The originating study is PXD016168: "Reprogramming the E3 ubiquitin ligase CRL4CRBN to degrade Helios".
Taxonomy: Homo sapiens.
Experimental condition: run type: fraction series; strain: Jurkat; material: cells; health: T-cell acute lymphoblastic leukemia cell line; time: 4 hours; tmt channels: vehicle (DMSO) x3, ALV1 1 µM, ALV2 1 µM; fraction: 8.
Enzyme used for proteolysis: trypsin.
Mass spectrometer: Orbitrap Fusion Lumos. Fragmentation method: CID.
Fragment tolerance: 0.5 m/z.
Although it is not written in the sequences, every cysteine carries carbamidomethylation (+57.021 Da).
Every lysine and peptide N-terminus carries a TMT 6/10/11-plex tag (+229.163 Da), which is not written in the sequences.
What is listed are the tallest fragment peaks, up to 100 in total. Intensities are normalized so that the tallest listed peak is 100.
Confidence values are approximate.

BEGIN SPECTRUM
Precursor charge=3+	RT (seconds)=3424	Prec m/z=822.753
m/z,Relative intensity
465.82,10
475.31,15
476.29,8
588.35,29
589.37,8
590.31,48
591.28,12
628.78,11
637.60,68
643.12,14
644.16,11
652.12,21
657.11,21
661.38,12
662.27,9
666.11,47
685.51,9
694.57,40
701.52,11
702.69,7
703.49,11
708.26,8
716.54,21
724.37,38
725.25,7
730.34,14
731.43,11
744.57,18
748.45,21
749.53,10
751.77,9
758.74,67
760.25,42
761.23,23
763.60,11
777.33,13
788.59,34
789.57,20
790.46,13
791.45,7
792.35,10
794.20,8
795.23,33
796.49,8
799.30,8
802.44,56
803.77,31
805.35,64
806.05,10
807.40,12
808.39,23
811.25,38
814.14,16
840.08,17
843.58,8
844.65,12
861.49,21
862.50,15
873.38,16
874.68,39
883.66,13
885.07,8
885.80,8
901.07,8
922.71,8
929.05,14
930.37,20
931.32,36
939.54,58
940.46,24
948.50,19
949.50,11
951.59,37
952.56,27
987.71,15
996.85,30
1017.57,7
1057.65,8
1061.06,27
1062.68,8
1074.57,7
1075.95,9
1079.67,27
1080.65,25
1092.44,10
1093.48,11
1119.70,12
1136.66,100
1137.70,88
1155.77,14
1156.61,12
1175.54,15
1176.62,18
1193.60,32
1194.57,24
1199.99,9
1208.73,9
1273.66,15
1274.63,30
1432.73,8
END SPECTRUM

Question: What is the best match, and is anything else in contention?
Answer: SASDASISSGTHGQYSILQTAR
Assignment confidence: secure, 99%

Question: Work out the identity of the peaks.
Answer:
475.31 → y4 or b3
588.35 → y5
589.37 → y5 M+1
590.31 → b4
591.28 → b4 M+1
637.60 → y11++
661.38 → b5
666.11 → b12++
685.51 → b13-H2O++
694.57 → b13++
701.52 → y6
716.54 → y13++
748.45 → b6
749.53 → b6 M+1
758.74 → b14++
760.25 → y14++
788.59 → y7
789.57 → y7 M+1
803.77 → y15++
840.08 → b15++
843.58 → b7-H2O
861.49 → b7
862.50 → b7 M+1
874.68 → b16-H2O++
883.66 → b16++
948.50 → b8
949.50 → b8 M+1
951.59 → y8
952.56 → y8 M+1
987.71 → b18-H2O++ or y19-H2O++
996.85 → b18++ or y19++
1017.57 → b9-H2O
1062.68 → y9-NH3
1074.57 → b10-H2O
1079.67 → y9
1136.66 → y10
1137.70 → y10 M+1
1193.60 → b11
1194.57 → b11 M+1
1273.66 → y11

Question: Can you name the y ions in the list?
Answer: y5, y6, y7, y8, y9, y10, y11, y13, y14 and y15.

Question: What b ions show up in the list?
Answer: b4, b5, b6, b7, b8, b11, b12, b13, b14, b15 and b16.